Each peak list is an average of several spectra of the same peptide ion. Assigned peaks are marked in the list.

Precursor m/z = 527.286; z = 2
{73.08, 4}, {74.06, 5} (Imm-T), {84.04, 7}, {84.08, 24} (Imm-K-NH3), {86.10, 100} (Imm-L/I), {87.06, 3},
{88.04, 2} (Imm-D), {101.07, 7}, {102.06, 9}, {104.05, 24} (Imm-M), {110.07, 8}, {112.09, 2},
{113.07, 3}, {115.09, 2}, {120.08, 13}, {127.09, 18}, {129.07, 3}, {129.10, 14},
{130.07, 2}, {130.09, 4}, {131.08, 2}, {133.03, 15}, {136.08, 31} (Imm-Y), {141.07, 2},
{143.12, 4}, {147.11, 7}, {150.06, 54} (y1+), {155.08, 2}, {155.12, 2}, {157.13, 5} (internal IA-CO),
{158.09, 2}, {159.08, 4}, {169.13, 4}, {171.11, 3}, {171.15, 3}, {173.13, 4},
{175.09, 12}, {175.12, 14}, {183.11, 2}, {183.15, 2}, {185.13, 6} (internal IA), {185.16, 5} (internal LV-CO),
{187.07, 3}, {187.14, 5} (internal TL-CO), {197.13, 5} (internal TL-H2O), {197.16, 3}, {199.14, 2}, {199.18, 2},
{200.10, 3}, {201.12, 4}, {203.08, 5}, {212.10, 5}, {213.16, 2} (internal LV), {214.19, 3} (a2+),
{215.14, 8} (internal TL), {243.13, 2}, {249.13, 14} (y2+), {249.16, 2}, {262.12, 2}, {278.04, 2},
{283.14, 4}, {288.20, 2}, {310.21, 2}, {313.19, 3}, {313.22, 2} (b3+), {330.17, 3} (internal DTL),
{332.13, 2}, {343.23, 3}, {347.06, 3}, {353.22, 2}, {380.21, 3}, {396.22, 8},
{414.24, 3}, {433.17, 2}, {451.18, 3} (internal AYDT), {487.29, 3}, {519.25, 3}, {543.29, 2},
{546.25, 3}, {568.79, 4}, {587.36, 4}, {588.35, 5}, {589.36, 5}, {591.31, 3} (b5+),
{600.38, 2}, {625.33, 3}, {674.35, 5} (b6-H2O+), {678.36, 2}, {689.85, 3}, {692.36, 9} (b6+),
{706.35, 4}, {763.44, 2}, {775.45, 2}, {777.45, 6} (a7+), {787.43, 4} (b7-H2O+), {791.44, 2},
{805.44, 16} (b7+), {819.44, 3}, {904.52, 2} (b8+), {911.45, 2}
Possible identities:
#1 KIAYDTLVM (0.99)
Monoisotopic mass: 1052.5576 Da | Intensity explained: 53% | Bond coverage: 5 of 8 | Organism: Escherichia coli

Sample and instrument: The sample under study is from Escherichia coli. Precursor fragmentation: HCD.